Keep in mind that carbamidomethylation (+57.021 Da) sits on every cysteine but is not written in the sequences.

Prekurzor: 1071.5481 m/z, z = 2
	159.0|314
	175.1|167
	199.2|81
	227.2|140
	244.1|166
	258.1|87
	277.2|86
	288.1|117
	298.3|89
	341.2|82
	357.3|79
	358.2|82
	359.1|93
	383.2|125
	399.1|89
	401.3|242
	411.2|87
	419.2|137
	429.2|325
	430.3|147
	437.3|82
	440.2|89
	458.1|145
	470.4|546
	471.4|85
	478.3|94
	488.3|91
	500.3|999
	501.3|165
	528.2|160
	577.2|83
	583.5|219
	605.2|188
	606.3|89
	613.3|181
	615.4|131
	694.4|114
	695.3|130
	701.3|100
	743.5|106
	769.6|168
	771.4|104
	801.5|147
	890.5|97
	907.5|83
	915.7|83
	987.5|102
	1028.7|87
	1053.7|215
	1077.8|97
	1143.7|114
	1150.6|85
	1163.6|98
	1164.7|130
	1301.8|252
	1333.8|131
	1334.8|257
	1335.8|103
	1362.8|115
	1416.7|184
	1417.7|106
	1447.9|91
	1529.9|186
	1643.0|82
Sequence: (fo)-TLWAILDGTDQMWLPVVR
Certainty: 0.85
Formula: C99H152N24O27S
Precursor mass error: -7.6 ppm
Intensity explained: 47%
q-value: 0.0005
Neutral mass: 2141.082 Da
Stretches of unproven order: T1-W3, G8-T9, Q11-M12, P15-V17
Identified fragments:
* 175.1 = y1
* 470.4 = y4
* 583.5 = y5
* 769.6 = y6
* 1028.7 = y8
* 1143.7 = y9
* 1301.8 = y11
* 1416.7 = y12
* 1529.9 = y13
* 1643.0 = y14
* 429.2 = b3
* 500.3 = b4
* 613.3 = b5
* 411.2 = b3-H2O
* 401.3 = a3
* 159.0 = imm. W
* 471.4 = y4 isotope
* 501.3 = b4 isotope
* 1417.7 = y12 isotope

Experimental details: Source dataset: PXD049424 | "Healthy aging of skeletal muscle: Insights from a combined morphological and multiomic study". Organism of origin: Homo sapiens. Experimental condition: material: skeletal muscle biopsy; clinical group: healthy (no neuromuscular disorder); extract: whole tissue protein lysate, tryptic digest. Proteins were digested with trypsin. The instrument in this experiment was Orbitrap Fusion Lumos; ions were fragmented by HCD. Fragment m/z values are accurate only to about 0.5.